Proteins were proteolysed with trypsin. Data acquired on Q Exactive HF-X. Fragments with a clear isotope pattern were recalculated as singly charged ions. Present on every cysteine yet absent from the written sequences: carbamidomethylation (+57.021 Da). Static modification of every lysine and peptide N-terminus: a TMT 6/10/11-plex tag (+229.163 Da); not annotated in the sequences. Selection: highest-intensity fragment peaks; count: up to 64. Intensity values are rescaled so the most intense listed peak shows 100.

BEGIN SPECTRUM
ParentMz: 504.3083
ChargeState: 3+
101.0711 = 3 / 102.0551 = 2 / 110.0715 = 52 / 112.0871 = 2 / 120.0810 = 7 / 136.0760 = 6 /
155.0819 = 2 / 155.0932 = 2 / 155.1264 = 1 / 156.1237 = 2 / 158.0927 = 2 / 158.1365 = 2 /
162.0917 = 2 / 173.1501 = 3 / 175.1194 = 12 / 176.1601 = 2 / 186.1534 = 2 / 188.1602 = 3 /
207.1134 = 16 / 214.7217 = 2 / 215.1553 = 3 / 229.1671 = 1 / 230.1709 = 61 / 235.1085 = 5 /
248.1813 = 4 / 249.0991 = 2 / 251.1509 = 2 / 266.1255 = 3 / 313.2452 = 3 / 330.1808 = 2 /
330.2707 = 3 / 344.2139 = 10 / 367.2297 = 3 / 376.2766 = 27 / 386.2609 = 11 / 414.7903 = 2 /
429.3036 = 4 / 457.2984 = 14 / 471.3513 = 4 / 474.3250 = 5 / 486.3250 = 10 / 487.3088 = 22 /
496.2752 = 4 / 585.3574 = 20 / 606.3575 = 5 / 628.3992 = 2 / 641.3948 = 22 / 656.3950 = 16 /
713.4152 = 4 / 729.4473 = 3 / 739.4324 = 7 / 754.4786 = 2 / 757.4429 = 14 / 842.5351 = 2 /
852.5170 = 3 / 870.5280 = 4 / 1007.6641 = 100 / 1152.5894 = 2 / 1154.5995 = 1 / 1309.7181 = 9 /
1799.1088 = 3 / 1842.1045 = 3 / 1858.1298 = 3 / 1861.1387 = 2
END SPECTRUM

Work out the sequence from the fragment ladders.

The 3+ precursor at m/z 504.3083 corresponds to a neutral mass of 1509.903 Da.

y ladder from the C-terminus, baseline water + proton = 19.018:
y1 376.2766: +357.2588 = K(+229.16)
y3 641.3948: +265.1182 = perhaps H + Q (order unknown)
y4 754.4786: +113.0838 = L/I
Intact peptide (MH+) less the final y ion: 756.43 = a gap, left open

The b series goes from the N-terminus, and its starting value is a proton (1.007):
b1 344.2139: +343.2066 = N with the terminal +229.16
b2 457.2984: +113.0845 = L/I
b3 585.3574: +128.0590 = Q
b4 656.3950: +71.0376 = A
b5 757.4429: +101.0479 = T
b6 870.5280: +113.0851 = L/I
(MH+ - H2O) less the final b ion: 622.37 = a gap, left open

These singly charged ions give only part of the sequence: NLQATL[265.1182 Da]K. Each L may be isoleucine.

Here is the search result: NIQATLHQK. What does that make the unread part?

Gap 265.1182 -> HQ (265.117)
Peptide mass: 1509.903 Da (calculated).

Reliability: high, 99%
Annotated peaks: {"Q immonium": 101.0711, "H immonium": 110.0715, "intact tag": 230.1709, "b_1": 344.2139, "y_1": 376.2766, "a_2": 429.3036, "b_2": 457.2984, "y_2-H2O": 486.3250, "y_2-NH3": 487.3088, "b_3": 585.3574, "a_4": 628.3992, "y_3": 641.3948, "b_4": 656.3950, "a_5": 729.4473, "b_5-H2O": 739.4324, "y_4": 754.4786, "b_5": 757.4429, "a_6": 842.5351, "b_6-H2O": 852.5170, "b_6": 870.5280}